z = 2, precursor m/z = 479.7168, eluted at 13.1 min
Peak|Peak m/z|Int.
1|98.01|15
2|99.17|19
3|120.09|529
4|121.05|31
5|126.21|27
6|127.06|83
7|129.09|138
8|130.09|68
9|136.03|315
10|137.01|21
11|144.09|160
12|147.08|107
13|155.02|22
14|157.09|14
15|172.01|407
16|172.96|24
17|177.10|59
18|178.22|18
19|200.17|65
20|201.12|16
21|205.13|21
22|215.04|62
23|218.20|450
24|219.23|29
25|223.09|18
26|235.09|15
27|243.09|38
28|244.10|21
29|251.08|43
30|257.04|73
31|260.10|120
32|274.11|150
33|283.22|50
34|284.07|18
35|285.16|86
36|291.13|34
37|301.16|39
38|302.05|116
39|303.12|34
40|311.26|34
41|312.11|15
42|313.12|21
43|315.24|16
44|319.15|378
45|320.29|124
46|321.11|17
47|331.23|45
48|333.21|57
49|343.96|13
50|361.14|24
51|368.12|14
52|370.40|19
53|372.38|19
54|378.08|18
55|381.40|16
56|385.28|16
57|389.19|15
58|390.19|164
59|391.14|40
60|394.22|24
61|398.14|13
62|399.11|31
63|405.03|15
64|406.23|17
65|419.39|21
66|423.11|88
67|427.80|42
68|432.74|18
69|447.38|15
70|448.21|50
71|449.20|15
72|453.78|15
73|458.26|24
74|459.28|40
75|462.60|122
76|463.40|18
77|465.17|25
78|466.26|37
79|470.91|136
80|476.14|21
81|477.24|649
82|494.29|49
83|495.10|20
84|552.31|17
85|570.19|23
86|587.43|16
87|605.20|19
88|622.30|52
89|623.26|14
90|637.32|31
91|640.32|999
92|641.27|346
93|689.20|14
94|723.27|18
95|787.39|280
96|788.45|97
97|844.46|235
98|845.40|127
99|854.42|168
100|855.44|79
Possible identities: {"NGFYSGDAK": 0.99}
Modified residues: none
Chemical formula: C42H59N11O15
Calculated monoisotopic mass: 957.4192 Da
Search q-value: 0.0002
Species: Ruminiclostridium cellulolyticum
Assignments: 147.08 = y1, 218.20 = y2, 333.21 = y3, 390.19 = y4, 477.24 = y5, 640.32 = y6, 787.39 = y7, 394.22 = y7++, 844.46 = y8, 172.01 = b2, 319.15 = b3, 129.09 = y1-H2O, 200.17 = y2-H2O, 459.28 = y5-H2O, 622.30 = y6-H2O, 155.02 = b2-NH3, 301.16 = b3-H2O, 302.05 = b3-NH3, 465.17 = b4-NH3, 144.09 = a2, 291.13 = a3, 470.91 = p-H2O++, 120.09 = F immonium, 136.03 = Y immonium, 391.14 = y4 13C, 641.27 = y6 13C, 788.45 = y7 13C, 845.40 = y8 13C

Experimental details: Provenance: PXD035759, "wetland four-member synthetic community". Cell pellets lysed in SDS/DTT buffer at 60 °C, TCA/acetone precipitation, filter-aided sample preparation with Trypsin/LysC digestion; 2D-LC-MS/MS, label-free, on an Orbitrap instrument. The proteins were cleaved with trypsin. Instrument: LTQ Orbitrap Elite; fragmentation: HCD. Fragment masses are of low resolution, good to about 0.5 m/z.